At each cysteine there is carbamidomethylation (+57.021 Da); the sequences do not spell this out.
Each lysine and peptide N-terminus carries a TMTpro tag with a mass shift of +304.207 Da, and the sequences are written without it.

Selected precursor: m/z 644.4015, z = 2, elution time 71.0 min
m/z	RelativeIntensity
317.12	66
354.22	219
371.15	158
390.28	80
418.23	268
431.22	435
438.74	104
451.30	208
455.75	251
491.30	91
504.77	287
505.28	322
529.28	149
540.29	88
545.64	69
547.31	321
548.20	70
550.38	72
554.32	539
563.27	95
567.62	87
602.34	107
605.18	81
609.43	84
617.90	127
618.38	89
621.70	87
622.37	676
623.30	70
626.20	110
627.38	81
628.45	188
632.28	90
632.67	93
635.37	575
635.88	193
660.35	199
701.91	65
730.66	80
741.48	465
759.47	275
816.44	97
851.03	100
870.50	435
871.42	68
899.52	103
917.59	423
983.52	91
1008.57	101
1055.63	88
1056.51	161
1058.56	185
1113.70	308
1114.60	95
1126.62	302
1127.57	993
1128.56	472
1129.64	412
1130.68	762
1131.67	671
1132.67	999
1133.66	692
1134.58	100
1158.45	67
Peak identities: precursor-H2O^2 635.37 | y(7) 741.48 | y(8) 870.50 | b(6) 917.59 | b(2) 547.31 | b(8) 1113.70 | b(4) 759.47 | b(1) 418.23 | y(3)-NH3 354.22 | b(3) 660.35 | y(6) 628.45 | y(3) 371.15 | y(5) or b(2)-H2O 529.28 | b(6)-H2O 899.52 | b(5) 816.44 | b(8) isotope 1114.60 | a(1) 390.28 | b(2) isotope 548.20 | y(8) isotope 871.42
Best hit: LEIVGTPVR, almost certain
Mods: only the fixed ones; Explained intensity: 29%; Backbone bonds with an ion: 7 of 8; Measured neutral mass: 1286.788 Da; Order not fixed by the main ion series: P7-V8

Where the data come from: Taxonomy: Streptomyces formicae. Biomass from SFM agar (5 days, cellophane) lysed in SDS, chloroform/methanol precipitation, trypsin digestion in SDC, TMT16plex labelling, pooled, high-pH reversed-phase fractionation, LC-MS/MS on Orbitrap Eclipse. For digestion, trypsin was used. Mass spectrometer: Orbitrap Eclipse. Fragmentation method: CID. MS2 resolution: low (0.5 m/z tolerance).